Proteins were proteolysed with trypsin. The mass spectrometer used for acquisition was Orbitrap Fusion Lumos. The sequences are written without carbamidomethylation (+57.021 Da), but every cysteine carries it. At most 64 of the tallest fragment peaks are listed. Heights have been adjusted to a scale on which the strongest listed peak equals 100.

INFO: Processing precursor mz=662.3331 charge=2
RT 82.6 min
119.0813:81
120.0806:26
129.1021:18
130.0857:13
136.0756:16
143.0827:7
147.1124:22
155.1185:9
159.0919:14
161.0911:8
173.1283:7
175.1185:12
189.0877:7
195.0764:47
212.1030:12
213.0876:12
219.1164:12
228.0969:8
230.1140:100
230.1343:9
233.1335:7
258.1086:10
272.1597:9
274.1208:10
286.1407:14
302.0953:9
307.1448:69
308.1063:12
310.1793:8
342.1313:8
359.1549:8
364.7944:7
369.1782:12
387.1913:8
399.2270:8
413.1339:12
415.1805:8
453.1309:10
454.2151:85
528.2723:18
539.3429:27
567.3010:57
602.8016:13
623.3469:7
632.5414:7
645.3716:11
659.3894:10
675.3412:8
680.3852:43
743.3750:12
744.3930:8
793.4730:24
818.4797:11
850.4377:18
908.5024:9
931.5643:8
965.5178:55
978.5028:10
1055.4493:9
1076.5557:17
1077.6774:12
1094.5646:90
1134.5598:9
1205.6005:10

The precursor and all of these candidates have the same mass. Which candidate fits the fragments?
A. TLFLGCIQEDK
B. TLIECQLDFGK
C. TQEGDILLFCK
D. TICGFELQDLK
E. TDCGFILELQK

TQEGDILLFCK, option C. Matching b and y ions: 1 for A, 1 for B, 11 for C, 1 for D and 1 for E.

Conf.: 0.99
Peaks accounted for:
120.0806 → immonium F
129.1021 → y1-H2O
130.0857 → y1-NH3
147.1124 → y1
212.1030 → b2-H2O
213.0876 → b2-NH3
230.1140 → b2
258.1086 → internal QE
286.1407 → internal GDI
307.1448 → y2
308.1063 → internal FC
342.1313 → b3-NH3
359.1549 → b3
399.2270 → internal GDIL
454.2151 → y3
567.3010 → y4
602.8016 → y10-H2O++
680.3852 → y5
793.4730 → y6
908.5024 → y7
965.5178 → y8
1076.5557 → y9-H2O
1094.5646 → y9
1205.6005 → y10-NH3